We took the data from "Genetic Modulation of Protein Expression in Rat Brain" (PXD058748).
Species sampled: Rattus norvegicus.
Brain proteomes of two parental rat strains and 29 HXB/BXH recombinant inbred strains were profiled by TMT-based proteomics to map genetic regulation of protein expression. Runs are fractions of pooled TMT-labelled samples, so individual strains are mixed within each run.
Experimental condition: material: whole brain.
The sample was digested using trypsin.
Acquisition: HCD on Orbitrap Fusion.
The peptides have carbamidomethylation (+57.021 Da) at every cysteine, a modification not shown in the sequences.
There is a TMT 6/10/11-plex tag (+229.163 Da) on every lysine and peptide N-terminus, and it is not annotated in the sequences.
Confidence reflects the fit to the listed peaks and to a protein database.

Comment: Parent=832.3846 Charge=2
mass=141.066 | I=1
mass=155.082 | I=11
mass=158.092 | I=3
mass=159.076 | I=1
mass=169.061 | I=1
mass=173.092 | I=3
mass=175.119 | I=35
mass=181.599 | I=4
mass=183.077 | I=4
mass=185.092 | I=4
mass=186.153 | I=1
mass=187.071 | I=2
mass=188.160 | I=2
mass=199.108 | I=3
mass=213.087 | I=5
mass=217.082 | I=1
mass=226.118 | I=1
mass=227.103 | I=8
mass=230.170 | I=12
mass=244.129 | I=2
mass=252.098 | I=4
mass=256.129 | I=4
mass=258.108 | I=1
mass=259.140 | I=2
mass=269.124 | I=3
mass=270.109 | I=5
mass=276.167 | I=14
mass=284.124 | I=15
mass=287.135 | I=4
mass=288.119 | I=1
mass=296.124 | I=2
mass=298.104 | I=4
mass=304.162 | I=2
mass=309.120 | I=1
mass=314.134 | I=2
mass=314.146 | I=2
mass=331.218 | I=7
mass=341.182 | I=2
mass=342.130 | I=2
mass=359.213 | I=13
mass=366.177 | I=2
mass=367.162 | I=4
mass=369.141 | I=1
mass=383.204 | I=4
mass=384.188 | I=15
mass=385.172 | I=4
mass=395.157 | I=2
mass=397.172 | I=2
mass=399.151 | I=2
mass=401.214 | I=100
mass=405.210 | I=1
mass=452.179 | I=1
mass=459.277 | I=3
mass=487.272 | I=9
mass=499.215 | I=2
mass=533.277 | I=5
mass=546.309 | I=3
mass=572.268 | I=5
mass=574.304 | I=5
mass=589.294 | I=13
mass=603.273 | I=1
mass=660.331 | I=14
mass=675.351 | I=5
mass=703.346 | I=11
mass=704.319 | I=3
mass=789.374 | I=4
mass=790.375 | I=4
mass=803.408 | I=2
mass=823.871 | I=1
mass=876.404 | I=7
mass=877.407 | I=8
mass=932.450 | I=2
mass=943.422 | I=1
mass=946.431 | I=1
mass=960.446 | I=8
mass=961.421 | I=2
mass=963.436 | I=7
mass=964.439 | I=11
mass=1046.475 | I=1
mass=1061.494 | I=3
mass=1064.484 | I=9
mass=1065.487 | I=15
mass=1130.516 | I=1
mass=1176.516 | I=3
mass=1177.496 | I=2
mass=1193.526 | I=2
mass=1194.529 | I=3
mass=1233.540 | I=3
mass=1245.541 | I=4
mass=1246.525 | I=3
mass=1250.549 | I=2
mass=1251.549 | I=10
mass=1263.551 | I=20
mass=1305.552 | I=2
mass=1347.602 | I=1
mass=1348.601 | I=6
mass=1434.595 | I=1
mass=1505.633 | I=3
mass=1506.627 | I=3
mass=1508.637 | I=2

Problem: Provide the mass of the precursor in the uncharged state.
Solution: 1662.755 Da, where the mass equals 2 times (m/z − 1.00728).

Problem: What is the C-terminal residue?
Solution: Arginine (R).

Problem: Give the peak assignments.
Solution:
y1 175.119
y2 304.162
y3 401.214
y5 603.273
y6 704.319
y8 961.421
y10 1177.496
y11 1305.552
b1 359.213
b2 487.272
b3 574.304
b4 703.346
b6 960.446
b7 1061.494
b9 1263.551
y1-17 158.092
y2-17 287.135
y3-18 383.204
y3-17 384.188
y4-17 499.215
b6-17 943.422
b8-18 1130.516
b9-18 1245.541
b9-17 1246.525
a1 331.218
a2 459.277
a3 546.309
a4 675.351
a6 932.450
prec-17^2 823.871
internal DP-28 185.092
internal PE-28 199.108
internal DP 213.087
internal SE 217.082
internal PE 227.103
internal EQ 258.108
internal DPE 342.130
cleaved tag 230.170

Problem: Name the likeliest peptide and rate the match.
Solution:
* EQSEQETSDPER (99%)

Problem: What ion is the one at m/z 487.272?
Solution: m/z 487.272 is identified as b2, representing the first 2 residues (EQ), charge 1+.

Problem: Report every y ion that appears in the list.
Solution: y1, y2, y3, y5, y6, y8, y10 and y11.

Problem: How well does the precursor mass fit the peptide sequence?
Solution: The calculated m/z comes out at 832.3841, for an error of +0.6 ppm.

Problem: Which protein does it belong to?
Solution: Isoform 7 of Disks large homolog 2 (Dlg2, Q63622-7), residues 649 to 660.